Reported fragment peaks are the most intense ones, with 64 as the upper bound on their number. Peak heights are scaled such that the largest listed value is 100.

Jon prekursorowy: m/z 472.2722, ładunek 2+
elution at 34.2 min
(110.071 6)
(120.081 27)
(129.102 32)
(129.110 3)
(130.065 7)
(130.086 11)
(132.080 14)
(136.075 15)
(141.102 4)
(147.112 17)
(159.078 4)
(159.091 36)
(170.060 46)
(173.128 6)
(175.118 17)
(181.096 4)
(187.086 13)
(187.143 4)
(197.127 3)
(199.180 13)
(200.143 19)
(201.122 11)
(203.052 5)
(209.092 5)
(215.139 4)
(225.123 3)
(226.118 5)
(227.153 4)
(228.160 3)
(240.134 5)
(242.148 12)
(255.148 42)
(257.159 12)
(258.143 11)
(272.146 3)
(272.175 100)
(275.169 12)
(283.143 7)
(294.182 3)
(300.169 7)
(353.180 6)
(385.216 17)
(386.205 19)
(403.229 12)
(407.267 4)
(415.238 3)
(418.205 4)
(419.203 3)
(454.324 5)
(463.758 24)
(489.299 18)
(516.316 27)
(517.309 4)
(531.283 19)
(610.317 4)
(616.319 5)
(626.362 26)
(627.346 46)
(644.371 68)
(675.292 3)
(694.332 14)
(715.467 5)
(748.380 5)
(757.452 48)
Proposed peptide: WIQLQQK (99%)
Calculated mass: 942.5287 Da
Precursor mass error: +1.2 ppm
Cleavages seen: 6 of 6
Species: Homo sapiens
Neutral mass: 942.530 Da
Order not fixed by the main ion series: none
Fragment matches: 147.112: y1, 275.169: y2, 403.229: y3, 516.316: y4, 644.371: y5, 757.452: y6, 300.169: b2, 129.102: y1-H2O, 130.086: y1-NH3, 257.159: y2-H2O, 258.143: y2-NH3, 385.216: y3-H2O, 386.205: y3-NH3, 627.346: y5-NH3, 272.175: a2, 463.758: prec-NH3++, 242.148: internal IQ, 159.091: imm(W)

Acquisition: The sample was obtained from Homo sapiens. Digestion of the proteins employed trypsin. Peptides were fragmented with HCD.